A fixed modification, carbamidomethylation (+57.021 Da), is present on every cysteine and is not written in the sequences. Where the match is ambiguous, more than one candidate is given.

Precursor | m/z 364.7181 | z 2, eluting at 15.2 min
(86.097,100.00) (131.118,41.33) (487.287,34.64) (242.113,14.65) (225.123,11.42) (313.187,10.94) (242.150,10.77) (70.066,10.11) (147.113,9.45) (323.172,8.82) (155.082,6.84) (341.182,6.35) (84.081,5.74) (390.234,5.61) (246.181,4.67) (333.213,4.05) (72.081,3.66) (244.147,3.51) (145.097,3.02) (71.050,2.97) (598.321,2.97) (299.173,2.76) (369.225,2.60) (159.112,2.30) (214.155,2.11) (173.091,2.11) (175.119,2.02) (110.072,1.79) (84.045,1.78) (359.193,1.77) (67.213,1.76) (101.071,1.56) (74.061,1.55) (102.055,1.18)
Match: IQPGSVK (prob. 0.65); else LQPGSVK (prob. 0.30)
Precursor neutral mass: 727.422 Da
What each peak is for the leading candidate: immonium P (70.066), immonium V (72.081), immonium Q-NH3 (84.045), immonium K-NH3 (84.081), immonium L/I (86.097), immonium Q (101.071), y(1) (147.113), PG internal (155.082), a(2) (214.155), b(2)-NH3 (225.123), PGS internal (242.113), b(2) (242.150), y(5) 2+ (244.147), y(2) (246.181), y(6)-H2O 2+ (299.173), y(3) (333.213), PGSV internal (341.182), y(4) (390.234), y(5) (487.287), y(6)-NH3 (598.321)

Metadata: In terms of species, the sample is from Canis lupus familiaris. Sample details: strain: adipose-derived mesenchymal stem cells; material: secretome (conditioned culture medium); health: healthy donor; medium: serum-free DMEM low glucose, 48 h; extract: TCA/deoxycholate protein precipitation, trypsin digest. The proteins had been digested by trypsin. Which instrument? Q Exactive Plus.